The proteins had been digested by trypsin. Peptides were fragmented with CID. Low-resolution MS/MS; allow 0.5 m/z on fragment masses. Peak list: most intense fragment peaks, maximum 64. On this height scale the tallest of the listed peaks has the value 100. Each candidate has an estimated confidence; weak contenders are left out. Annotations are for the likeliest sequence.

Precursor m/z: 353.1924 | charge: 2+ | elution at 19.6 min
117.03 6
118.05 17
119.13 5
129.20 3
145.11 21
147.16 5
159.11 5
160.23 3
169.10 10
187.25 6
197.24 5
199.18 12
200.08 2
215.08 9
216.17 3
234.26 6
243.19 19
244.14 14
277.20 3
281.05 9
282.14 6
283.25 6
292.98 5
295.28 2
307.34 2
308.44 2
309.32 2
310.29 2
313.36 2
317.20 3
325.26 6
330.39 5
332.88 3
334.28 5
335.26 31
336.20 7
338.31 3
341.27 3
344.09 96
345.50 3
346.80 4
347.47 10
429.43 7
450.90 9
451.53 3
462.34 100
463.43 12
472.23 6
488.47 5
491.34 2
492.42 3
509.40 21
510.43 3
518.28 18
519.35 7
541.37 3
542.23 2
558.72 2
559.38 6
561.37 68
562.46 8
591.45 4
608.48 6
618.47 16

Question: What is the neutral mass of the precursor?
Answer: It comes to 704.370 Da, via (m/z − 1.00728) × 2.

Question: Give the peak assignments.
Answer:
147.16 → y1
234.26 → y2
347.47 → y3
462.34 → y4
561.37 → y5
618.47 → y6
145.11 → b2
244.14 → b3
472.23 → b5
559.38 → b6
129.20 → y1-H2O
341.27 → b4-H2O
541.37 → b6-H2O
117.03 → a2
344.09 → p-H2O^2+
463.43 → y4 iso1
562.46 → y5 iso1

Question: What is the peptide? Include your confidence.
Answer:
- SGVDLSK	high

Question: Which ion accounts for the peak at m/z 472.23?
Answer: m/z 472.23 is assigned as b5, that is, the first 5 residues (SGVDL), charge 1+.

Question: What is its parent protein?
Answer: Oxaloacetate decarboxylase, alpha subunit (SAMN02745229_02299, A0A1M5ZJA4, Butyrivibrio fibrisolvens), residues 454 to 460.

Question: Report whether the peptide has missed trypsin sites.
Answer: No missed sites.